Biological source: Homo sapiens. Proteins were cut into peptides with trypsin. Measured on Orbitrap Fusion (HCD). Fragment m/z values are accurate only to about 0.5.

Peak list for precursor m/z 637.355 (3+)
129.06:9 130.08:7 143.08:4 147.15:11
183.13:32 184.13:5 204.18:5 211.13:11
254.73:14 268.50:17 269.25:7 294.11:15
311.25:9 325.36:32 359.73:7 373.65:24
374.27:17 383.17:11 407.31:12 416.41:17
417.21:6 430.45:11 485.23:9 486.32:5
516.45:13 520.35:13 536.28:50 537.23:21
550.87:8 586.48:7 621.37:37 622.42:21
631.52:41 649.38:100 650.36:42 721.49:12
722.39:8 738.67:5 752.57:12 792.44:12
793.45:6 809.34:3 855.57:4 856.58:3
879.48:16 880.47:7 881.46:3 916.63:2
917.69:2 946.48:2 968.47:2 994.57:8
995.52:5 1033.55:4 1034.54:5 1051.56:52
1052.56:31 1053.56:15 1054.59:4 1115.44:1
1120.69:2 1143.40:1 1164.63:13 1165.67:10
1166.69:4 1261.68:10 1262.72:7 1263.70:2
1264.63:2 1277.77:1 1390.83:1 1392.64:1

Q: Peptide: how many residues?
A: A total of 17 residues.

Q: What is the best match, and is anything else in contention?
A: {"ERLHLPIGDSASNLLFK": "98%"}

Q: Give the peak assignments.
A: b5 at 649.38, y10 at 1051.56, b4 at 536.28, b5 M+1 at 650.36, a5 at 621.37, b5^2+ at 325.36, y10 M+1 at 1052.56, b6^2+ or b10^3+ at 373.65, b4 M+1 at 537.23, y8 at 879.48, y2 at 294.11, y11 at 1164.63, y4 at 520.35, b9^2+ at 516.45, b14^2+ at 752.57, y3 at 407.31, y6 at 721.49, y7 at 792.44, b7^2+ at 430.45, y1 at 147.15, y12 at 1261.68, y11 M+1 at 1165.67, y1-H2O at 129.06, y9 at 994.57, b10-H2O^2+ at 550.87, y12 M+1 at 1262.72, b11-H2O^2+ at 586.48, y8 M+1 at 880.47, y7 M+1 at 793.45, y3^2+ at 204.18, y10-NH3 at 1034.54, y9 M+1 at 995.52, y10-H2O at 1033.55, b8 at 916.63, b13 at 1390.83

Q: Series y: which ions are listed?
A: y1, y2, y3, y4, y6, y7, y8, y9, y10, y11 and y12.